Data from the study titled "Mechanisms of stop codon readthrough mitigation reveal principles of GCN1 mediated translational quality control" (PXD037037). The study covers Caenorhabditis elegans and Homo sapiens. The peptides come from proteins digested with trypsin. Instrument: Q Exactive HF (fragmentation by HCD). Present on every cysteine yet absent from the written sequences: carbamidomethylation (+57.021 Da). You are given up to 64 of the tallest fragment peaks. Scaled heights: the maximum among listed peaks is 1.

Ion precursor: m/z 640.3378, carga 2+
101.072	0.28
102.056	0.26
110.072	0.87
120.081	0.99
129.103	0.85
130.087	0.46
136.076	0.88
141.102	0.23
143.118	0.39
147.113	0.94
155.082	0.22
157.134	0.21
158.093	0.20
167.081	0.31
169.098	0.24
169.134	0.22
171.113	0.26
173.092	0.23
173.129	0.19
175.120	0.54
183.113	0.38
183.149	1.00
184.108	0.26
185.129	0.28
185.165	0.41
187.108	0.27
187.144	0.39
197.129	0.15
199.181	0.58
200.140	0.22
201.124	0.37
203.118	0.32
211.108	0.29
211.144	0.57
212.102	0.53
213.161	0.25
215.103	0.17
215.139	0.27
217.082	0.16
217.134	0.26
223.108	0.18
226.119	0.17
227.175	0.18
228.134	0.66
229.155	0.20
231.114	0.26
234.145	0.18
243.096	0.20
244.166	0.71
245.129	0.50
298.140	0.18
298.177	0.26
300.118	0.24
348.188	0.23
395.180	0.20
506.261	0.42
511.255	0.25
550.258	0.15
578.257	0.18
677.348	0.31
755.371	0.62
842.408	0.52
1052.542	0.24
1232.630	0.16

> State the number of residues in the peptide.
It has 11 residues.

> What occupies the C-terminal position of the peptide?
Residue: lysine (K).

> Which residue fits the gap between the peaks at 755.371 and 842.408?
That is a gap of 87.037, so it matches serine (S) (residue mass 87.032).

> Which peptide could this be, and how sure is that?
- LNPLSPFYNSK [firm]

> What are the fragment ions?
120.08 -> imm(F); 129.10 -> y(1)-H2O; 130.09 -> y(1)-NH3; 136.08 -> imm(Y); 147.11 -> y(1); 200.14 -> a(2); 211.11 -> b(2)-NH3; 228.13 -> b(2); 234.15 -> y(2); 298.18 -> int PLS; 348.19 -> y(3); 511.26 -> y(4); 755.37 -> y(6); 842.41 -> y(7); 1052.54 -> y(9)

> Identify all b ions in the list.
b2.